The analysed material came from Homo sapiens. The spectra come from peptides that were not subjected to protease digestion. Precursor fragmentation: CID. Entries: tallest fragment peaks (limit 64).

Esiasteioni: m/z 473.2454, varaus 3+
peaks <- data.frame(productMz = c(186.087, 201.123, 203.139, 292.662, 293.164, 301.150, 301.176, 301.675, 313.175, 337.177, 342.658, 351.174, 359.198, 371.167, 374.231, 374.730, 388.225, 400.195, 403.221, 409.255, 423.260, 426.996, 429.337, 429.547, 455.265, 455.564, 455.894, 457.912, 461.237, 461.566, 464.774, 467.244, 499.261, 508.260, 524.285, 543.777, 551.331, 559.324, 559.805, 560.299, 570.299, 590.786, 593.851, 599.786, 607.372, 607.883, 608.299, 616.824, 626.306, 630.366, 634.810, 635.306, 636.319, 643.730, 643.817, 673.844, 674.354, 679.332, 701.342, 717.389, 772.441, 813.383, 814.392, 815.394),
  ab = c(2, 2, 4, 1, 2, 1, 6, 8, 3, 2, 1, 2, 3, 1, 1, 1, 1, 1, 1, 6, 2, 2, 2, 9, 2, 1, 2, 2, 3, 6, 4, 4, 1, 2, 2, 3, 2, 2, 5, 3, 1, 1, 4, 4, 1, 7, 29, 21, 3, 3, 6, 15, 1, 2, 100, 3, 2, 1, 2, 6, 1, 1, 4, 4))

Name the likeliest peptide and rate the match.
ANNAKAMSARAEAI
Match confidence: firm

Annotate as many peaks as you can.
186.087: b2
203.139: y2
342.658: b7-NH3²⁺
351.174: b7²⁺
359.198: y7²⁺
371.167: b4
403.221: y4
467.244: precursor-H2O³⁺
499.261: b5
508.260: b10²⁺
524.285: y10²⁺
543.777: b11²⁺
559.324: y5
559.805: y11²⁺
570.299: b6
599.786: b12-NH3²⁺
608.299: b12²⁺
616.824: y12²⁺
630.366: y6
634.810: b13-H2O²⁺
635.306: b13-NH3²⁺
643.817: b13²⁺
673.844: y13²⁺
701.342: b7
717.389: y7